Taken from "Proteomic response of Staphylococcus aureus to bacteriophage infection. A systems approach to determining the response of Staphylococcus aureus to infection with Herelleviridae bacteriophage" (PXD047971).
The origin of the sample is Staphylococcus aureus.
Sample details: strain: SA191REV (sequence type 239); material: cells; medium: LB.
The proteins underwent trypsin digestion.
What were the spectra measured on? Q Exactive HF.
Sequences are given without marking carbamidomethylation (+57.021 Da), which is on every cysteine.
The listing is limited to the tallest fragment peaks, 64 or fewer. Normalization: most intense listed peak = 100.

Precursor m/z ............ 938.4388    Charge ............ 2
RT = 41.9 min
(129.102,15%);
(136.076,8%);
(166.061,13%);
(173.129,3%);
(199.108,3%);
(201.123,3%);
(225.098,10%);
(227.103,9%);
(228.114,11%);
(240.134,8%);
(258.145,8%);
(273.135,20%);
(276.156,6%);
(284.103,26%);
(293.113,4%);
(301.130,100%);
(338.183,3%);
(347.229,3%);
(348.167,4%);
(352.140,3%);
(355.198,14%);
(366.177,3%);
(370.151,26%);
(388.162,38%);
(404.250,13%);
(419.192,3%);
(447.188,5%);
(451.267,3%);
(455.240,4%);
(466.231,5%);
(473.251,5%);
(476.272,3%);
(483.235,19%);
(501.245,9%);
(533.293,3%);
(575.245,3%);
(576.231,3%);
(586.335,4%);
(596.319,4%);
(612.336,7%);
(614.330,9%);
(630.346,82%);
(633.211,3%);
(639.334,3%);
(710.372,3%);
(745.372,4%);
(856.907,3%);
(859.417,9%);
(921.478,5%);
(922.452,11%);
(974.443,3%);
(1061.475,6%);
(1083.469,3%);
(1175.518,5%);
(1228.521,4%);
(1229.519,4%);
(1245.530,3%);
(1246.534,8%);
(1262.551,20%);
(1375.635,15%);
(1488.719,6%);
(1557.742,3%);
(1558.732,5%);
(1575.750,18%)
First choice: YHSIISNSDNDPEKEK (firm, 99%)
Modifications: none | Share of listed intensity explained: 81% | Backbone bonds with an ion: 14 of 15 | Protein's organism: Staphylococcus aureus | Residues whose order the peaks leave open: E15-K16
Peak identities: y_1-H2O (129.102) | immonium Y (136.076) | int SI-CO (173.129) | int PE-CO (199.108) | int SI (201.123) | int HS (225.098) | int PE (227.103) | y_2-H2O (258.145) | a_2 (273.135) | y_2 (276.156) | b_2 (301.130) | int HSI (338.183) | int PEK (355.198) | b_3-H2O (370.151) | b_3 (388.162) | y_3 (404.250) | int HSII (451.267) | a_4 (473.251) | b_4-H2O (483.235) | b_4 (501.245) | y_4 (533.293) | a_5 (586.335) | b_5-H2O (596.319) | y_5-H2O (612.336) | b_5 (614.330) | y_5 (630.346) | y_6 (745.372) | y_15^2 (856.907) | y_7 (859.417) | y_8 (974.443) | y_9 (1061.475) | y_10 (1175.518) | b_11-H2O (1228.521) | b_11-NH3 (1229.519) | y_11-NH3 (1245.530) | b_11 (1246.534) | y_11 (1262.551) | y_12 (1375.635) | y_13 (1488.719) | y_14-H2O (1557.742) | y_14-NH3 (1558.732) | y_14 (1575.750)